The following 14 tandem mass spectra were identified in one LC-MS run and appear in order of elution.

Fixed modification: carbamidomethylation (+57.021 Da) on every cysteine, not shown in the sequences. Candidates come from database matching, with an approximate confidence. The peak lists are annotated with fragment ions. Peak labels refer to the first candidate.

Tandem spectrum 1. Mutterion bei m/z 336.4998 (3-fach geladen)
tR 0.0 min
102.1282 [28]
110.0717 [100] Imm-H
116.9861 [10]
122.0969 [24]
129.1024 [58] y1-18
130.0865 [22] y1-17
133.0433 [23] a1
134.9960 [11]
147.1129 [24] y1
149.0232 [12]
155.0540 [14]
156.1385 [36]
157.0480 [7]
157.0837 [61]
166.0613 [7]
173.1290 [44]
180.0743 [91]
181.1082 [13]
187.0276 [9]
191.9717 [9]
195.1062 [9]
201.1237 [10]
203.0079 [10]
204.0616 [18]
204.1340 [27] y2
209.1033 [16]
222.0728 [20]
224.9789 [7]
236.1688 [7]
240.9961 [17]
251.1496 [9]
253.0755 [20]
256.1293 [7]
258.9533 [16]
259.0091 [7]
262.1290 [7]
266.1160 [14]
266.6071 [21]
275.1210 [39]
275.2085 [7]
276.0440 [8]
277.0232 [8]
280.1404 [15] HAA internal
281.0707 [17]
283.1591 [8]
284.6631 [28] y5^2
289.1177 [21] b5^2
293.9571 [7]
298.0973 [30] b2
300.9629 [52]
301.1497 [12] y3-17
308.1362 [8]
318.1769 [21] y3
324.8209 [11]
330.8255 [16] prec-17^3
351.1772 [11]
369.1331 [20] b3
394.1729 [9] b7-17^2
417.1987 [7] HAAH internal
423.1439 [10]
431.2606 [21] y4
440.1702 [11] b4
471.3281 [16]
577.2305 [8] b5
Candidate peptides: {"CHAAHLNGK": "secure"}
Modified residues: only the fixed ones
Mass error: +0.9 ppm
Explained intensity: 37%
Cleavages seen: 7 of 8

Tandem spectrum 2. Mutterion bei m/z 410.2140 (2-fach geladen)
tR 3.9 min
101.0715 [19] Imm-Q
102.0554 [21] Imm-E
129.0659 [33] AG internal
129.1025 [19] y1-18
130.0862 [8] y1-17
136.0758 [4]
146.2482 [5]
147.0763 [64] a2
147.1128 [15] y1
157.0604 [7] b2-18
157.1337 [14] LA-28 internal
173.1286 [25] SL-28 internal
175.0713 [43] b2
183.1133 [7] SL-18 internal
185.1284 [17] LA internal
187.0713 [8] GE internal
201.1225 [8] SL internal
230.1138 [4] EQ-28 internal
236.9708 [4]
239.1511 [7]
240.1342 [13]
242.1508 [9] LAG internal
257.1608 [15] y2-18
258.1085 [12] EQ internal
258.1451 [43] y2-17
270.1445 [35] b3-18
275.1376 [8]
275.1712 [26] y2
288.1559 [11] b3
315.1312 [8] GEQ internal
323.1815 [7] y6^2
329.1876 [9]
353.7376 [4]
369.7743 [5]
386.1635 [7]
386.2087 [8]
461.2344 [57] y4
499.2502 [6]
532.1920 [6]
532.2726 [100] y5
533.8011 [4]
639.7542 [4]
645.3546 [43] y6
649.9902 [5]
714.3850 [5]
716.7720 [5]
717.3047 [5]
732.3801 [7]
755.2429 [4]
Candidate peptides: {"SSLAGEQK": "secure"}
Modified residues: none
Mass error: +0.1 ppm
Explained intensity: 84%
Cleavages seen: 5 of 7

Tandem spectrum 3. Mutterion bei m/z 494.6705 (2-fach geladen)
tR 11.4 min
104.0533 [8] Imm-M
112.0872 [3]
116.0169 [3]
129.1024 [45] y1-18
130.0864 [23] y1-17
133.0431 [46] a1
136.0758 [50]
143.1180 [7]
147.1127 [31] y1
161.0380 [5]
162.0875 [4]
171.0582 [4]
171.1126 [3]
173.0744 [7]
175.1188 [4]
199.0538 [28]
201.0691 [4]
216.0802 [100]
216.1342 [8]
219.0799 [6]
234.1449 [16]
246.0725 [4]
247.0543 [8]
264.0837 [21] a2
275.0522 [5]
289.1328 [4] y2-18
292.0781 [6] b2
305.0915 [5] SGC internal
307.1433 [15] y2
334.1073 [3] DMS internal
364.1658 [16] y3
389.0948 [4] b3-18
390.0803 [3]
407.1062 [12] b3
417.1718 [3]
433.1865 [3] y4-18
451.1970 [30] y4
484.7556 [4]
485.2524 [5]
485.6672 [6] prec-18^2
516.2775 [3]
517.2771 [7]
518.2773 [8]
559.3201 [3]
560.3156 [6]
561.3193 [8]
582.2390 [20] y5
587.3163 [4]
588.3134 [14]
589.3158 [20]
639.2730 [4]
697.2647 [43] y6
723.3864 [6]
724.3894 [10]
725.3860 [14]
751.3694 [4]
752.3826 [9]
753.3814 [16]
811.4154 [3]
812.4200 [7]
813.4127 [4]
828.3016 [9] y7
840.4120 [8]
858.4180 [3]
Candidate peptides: {"CMDMSGCK": "secure"}
Modified residues: only the fixed ones
Mass error: -1.8 ppm
Explained intensity: 44%
Cleavages seen: 7 of 7

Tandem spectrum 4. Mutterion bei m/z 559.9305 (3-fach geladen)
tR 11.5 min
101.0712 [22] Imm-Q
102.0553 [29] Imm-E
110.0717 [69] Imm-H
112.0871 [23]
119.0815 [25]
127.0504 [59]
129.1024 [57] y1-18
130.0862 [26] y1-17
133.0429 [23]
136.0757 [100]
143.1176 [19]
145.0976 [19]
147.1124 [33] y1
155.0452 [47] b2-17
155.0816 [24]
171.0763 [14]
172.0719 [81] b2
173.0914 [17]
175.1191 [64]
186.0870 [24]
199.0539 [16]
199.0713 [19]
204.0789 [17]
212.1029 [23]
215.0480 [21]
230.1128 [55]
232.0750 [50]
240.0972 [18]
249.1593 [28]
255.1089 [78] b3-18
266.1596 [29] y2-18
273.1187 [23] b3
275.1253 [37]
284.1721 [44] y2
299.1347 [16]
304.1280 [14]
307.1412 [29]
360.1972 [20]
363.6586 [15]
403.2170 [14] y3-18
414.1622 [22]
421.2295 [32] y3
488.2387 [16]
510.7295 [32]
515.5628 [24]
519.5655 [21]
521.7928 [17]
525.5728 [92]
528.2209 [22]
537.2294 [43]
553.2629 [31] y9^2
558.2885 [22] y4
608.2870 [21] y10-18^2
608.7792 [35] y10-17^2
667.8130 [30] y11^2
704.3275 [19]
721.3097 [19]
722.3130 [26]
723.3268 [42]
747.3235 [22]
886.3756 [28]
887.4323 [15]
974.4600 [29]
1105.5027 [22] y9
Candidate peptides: {"GNTATQMSESLHHHK": "secure"}
Modified residues: none
Mass error: +0.5 ppm
Explained intensity: 37%
Cleavages seen: 8 of 14

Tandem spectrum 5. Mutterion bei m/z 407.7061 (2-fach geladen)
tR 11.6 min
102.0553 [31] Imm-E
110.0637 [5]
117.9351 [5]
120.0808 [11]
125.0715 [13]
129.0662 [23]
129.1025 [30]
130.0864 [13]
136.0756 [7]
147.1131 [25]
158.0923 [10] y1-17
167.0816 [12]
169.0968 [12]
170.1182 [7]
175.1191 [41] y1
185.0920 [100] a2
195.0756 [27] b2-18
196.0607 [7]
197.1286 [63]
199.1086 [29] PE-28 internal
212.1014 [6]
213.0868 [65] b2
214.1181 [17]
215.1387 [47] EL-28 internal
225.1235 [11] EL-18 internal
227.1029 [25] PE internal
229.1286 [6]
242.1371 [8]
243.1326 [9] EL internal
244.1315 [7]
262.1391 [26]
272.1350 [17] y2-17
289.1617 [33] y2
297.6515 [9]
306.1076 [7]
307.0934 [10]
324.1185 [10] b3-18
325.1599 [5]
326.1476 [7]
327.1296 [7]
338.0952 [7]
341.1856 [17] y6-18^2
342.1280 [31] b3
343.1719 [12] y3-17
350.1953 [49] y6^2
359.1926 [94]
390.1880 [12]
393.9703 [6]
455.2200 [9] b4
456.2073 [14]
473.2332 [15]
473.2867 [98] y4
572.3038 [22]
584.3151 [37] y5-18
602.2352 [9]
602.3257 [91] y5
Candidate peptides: {"DPELANR": "secure"}
Modified residues: none
Mass error: -0.5 ppm
Explained intensity: 60%
Cleavages seen: 6 of 6

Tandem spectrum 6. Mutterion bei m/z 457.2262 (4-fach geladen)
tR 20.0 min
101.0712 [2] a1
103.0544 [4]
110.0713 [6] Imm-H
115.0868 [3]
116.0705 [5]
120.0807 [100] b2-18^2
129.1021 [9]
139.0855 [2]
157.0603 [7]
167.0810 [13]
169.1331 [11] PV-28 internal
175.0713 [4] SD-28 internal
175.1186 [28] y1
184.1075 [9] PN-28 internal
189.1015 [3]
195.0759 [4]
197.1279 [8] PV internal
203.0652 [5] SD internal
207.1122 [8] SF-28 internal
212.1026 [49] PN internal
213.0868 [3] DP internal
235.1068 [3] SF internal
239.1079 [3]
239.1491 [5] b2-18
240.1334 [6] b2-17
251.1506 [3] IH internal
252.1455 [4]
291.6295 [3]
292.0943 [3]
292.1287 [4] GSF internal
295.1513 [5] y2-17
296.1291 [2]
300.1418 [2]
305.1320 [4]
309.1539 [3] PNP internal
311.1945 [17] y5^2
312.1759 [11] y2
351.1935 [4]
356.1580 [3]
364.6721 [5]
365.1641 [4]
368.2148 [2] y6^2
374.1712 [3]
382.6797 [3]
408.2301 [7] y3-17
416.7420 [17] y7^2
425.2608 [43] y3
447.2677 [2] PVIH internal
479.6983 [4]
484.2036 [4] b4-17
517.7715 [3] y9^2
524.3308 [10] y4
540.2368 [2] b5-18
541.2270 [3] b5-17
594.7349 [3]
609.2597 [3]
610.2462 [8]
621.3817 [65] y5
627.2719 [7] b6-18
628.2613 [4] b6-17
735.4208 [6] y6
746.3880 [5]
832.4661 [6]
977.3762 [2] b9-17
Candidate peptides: {"QKEDGSFSDPNPVIHR": "secure"}
Modified residues: none
Mass error: +0.1 ppm
Explained intensity: 80%
Cleavages seen: 8 of 15

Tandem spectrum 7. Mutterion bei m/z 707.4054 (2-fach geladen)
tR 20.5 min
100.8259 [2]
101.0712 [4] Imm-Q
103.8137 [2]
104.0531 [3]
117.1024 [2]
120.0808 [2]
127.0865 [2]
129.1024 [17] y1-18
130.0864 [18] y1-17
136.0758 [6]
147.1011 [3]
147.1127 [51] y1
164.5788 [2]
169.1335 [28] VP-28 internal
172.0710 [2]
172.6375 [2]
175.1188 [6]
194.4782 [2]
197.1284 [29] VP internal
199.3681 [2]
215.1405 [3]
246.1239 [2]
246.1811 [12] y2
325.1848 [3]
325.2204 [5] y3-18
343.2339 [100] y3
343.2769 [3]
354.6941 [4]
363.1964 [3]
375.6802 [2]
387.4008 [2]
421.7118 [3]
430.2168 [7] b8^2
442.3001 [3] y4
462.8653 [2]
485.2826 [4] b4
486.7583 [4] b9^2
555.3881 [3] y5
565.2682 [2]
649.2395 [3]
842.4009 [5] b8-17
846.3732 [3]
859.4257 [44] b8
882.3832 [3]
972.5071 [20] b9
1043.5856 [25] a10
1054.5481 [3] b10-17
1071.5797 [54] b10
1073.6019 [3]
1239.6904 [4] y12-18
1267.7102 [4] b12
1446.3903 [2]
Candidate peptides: {"RTVQGTTDIVPVK": "secure"}
Modified residues: none
Mass error: -1.8 ppm
Explained intensity: 84%
Cleavages seen: 6 of 12

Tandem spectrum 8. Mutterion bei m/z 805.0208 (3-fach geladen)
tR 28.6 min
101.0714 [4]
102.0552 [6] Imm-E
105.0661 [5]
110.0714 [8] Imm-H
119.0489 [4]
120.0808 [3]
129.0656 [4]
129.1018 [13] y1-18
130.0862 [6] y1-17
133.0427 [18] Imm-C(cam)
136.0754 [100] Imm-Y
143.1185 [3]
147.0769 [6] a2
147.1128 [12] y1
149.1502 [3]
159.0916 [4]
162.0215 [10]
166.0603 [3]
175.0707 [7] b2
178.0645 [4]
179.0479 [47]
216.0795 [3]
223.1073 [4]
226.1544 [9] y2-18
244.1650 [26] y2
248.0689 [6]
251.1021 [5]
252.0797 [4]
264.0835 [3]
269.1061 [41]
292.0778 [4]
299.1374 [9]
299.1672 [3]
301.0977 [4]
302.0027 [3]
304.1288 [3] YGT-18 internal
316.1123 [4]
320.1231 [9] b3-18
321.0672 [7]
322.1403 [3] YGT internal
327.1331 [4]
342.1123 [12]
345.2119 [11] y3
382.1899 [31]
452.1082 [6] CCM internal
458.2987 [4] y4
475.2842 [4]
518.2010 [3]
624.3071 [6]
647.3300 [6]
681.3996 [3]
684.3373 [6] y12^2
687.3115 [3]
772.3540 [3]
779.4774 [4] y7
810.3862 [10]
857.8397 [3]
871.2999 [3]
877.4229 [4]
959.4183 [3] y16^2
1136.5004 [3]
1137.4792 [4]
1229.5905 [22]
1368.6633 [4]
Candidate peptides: {"SSYGTCCMVSEENEHAIITPK": "probable"}
Modified residues: only the fixed ones
Mass error: +0.4 ppm
Explained intensity: 45%
Cleavages seen: 8 of 20
Likely interfering peptide: MHLPELQDGDQTVK, 2+, precursor 805.90. Ions: b2 269.11, b3 382.19, y4 475.28, y6 647.33, b10 1136.50, y11 1229.59

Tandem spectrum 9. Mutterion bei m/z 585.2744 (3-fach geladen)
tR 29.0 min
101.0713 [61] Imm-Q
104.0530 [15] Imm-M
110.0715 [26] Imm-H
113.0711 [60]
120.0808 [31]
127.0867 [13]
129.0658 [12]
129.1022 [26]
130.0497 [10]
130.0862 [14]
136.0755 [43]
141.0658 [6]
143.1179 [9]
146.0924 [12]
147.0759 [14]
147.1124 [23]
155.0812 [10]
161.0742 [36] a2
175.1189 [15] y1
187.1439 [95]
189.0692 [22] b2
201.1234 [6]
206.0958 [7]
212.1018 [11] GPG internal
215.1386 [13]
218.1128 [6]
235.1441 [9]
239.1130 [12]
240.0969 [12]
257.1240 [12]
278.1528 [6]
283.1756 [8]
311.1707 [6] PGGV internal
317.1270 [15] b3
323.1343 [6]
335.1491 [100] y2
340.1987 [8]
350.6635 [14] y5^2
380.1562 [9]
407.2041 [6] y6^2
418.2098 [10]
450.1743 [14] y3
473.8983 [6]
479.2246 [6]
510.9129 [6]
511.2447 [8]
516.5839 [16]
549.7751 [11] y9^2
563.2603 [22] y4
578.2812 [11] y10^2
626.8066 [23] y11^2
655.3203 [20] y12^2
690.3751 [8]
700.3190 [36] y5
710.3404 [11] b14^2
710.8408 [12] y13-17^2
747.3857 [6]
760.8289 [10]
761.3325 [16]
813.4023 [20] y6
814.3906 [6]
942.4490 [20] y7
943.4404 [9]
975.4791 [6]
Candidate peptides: {"GMQQGPGGVELHLDCR": "secure"}
Modified residues: only the fixed ones
Mass error: -1.3 ppm
Explained intensity: 47%
Cleavages seen: 13 of 15

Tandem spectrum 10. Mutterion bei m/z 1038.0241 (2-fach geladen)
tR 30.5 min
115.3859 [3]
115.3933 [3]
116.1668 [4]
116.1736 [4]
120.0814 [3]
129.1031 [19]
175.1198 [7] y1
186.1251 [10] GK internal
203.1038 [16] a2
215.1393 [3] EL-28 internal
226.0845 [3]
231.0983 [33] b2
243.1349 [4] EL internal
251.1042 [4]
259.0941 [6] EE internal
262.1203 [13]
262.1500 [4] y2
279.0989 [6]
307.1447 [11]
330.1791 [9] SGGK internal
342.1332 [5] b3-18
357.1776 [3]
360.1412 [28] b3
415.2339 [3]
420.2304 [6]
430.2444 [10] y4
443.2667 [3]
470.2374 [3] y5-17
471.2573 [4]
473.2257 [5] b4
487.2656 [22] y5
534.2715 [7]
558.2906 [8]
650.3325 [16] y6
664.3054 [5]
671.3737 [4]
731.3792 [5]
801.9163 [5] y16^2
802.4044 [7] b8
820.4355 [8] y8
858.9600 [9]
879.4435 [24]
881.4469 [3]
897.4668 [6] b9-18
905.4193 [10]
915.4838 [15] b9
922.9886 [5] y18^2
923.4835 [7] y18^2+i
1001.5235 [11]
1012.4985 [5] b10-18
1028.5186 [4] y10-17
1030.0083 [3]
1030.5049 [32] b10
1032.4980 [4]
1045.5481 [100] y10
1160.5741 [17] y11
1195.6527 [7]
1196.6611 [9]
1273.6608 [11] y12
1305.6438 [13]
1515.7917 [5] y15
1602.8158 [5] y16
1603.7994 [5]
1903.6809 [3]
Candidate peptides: {"TEELSGGKLDPQGLYGPASR": "secure"}
Modified residues: none
Mass error: +0.3 ppm
Explained intensity: 65%
Cleavages seen: 13 of 19

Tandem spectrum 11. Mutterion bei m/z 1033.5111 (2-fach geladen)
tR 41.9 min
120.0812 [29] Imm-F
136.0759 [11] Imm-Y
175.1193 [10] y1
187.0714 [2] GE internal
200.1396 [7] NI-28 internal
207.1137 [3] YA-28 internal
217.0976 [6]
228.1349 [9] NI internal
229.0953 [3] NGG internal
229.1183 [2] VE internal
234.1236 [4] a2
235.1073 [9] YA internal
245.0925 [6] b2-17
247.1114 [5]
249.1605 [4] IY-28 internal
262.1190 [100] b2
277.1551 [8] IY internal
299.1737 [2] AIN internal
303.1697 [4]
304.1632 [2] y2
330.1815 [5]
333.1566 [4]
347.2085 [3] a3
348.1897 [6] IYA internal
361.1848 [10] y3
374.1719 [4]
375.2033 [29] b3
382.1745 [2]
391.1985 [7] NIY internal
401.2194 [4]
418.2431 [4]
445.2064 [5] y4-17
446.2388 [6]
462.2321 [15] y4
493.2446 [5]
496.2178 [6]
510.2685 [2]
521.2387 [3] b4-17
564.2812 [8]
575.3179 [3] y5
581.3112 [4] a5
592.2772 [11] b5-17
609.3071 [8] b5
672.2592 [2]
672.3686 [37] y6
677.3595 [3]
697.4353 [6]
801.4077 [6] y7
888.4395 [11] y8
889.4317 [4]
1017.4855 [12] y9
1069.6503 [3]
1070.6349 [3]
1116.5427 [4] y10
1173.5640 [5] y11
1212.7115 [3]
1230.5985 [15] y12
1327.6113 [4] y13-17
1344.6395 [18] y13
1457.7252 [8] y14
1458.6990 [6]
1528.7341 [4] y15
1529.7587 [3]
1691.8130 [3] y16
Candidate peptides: {"FNIYAINGGVESEPLTGER": "secure"}
Modified residues: none
Mass error: -1.9 ppm
Explained intensity: 82%
Cleavages seen: 17 of 18

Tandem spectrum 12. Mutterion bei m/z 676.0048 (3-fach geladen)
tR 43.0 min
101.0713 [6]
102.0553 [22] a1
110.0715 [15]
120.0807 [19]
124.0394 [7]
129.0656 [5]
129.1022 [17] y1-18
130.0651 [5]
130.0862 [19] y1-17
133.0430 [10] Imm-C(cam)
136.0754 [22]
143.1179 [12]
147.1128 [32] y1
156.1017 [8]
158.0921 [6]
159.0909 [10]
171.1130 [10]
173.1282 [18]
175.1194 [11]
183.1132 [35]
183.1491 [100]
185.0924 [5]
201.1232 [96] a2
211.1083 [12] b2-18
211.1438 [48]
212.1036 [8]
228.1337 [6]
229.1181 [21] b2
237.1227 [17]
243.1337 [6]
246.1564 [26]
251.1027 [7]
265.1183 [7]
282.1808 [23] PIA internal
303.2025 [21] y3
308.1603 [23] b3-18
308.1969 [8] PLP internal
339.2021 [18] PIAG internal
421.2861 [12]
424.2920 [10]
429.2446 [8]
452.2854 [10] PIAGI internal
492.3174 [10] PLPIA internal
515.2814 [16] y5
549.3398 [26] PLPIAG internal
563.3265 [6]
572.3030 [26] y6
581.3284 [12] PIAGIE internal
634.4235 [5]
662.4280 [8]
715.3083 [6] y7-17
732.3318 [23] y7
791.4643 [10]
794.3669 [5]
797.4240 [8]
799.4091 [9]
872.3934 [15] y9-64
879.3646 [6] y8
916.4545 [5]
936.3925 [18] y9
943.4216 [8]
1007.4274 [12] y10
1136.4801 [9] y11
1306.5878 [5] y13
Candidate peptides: {"EVPLPIAGIEAGM[Oxidation]CGPDGVK": "secure"}
Modified residues: oxidation on M13
Mass error: +0.7 ppm
Explained intensity: 50%
Cleavages seen: 11 of 19

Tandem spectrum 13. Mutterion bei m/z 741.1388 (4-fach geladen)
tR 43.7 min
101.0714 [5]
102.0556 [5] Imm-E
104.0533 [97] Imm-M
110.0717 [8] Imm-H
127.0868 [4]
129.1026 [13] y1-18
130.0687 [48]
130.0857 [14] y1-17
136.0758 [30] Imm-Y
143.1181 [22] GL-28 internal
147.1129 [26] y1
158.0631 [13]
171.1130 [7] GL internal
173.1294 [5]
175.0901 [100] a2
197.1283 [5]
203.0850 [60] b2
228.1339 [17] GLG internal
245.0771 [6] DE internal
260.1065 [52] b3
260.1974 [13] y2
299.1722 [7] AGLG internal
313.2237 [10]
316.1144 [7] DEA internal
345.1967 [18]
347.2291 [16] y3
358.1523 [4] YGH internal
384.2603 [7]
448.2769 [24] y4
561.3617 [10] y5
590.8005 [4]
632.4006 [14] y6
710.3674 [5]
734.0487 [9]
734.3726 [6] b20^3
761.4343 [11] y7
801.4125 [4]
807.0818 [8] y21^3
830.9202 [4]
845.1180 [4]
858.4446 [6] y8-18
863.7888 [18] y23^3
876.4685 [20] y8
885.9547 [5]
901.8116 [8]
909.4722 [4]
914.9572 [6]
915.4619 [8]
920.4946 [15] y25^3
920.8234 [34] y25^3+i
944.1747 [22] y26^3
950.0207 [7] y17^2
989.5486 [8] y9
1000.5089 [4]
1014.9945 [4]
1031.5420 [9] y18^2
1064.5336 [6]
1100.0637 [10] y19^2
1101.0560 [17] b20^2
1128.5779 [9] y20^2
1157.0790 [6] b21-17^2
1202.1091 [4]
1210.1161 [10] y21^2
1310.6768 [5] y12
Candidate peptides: {"MAGLGLYGHYVRPHVGTYLDEAITSIK": "secure"}
Modified residues: none
Mass error: +1.4 ppm
Explained intensity: 80%
Cleavages seen: 19 of 26

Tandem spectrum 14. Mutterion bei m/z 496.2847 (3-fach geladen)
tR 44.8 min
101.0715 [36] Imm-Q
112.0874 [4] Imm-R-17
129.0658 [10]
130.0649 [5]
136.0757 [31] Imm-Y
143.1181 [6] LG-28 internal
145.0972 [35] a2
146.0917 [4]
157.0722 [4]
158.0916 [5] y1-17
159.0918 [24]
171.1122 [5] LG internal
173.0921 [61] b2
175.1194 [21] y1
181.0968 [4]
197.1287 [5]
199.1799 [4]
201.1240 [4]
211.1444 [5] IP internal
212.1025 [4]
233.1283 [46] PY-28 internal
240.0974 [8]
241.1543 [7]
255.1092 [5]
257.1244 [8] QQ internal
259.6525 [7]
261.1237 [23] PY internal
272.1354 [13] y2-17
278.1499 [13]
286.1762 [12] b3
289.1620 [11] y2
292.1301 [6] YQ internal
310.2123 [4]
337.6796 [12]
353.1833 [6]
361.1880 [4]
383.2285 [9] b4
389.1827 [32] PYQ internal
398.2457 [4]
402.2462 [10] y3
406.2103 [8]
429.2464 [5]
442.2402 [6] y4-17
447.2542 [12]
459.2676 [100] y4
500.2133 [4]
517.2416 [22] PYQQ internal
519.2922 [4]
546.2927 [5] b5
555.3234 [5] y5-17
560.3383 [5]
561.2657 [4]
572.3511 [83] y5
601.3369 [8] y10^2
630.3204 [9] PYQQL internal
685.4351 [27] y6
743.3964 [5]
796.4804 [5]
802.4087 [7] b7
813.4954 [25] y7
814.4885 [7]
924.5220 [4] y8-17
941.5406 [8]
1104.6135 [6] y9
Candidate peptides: {"TAIPYQQLLGLNR": "secure"}
Modified residues: none
Mass error: +1.3 ppm
Explained intensity: 77%
Cleavages seen: 11 of 12

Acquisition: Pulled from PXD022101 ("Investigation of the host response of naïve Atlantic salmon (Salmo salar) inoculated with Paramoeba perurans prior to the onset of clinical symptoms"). The sample was sourced from Salmo salar. Digestion of the proteins employed trypsin. The instrument in this experiment was Q Exactive; ions were fragmented by HCD.